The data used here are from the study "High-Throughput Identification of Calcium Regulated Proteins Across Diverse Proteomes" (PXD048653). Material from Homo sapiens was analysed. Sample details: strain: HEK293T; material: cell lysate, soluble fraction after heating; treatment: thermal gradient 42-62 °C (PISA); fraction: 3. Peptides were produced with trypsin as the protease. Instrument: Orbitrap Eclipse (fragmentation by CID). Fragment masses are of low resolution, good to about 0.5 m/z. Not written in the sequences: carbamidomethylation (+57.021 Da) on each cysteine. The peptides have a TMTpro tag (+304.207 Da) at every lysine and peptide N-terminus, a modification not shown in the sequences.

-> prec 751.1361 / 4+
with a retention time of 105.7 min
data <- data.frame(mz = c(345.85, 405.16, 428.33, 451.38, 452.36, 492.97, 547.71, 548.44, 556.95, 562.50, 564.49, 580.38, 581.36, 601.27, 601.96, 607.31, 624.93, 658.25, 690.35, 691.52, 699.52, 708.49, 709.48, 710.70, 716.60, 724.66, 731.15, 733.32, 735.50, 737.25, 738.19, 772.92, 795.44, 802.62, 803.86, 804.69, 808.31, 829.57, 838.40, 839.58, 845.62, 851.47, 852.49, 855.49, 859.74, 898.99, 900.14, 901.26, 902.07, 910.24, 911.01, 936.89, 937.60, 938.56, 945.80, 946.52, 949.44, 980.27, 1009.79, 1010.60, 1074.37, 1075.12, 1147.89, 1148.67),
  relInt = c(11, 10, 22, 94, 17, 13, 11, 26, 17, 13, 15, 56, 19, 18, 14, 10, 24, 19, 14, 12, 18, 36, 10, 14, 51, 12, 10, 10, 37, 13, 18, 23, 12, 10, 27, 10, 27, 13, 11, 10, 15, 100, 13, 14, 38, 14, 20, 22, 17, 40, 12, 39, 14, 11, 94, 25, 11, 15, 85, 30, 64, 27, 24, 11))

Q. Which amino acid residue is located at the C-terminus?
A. K (lysine).

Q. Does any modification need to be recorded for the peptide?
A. Affirmative: oxidation on M17.

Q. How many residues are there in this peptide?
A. Residue count: 20.

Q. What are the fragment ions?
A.
451.38: y1 +K
580.38: y2 +E
708.49: y3 +Q
855.49: y4 +M(+15.99)
492.97: y5²⁺ +E
556.95: y6²⁺ +Q
738.19: b10²⁺
795.44: b11²⁺ +D
859.74: b12²⁺ +Q
910.24: b13²⁺ +T
945.80: b14²⁺ +A
1009.79: b15²⁺ +Q
1074.37: b16²⁺ +E
1147.89: b17²⁺ +M(+15.99)
901.26: y12²⁺ or b13-H2O²⁺
452.36: y1 13C
581.36: y2 13C
709.48: y3 13C

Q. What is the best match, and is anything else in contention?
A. LLGYDVHVLCDQTAQEM(+15.99)QEK [99%]

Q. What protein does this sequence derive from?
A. Caspase-2 (CASP2, P42575), residues 235 to 254.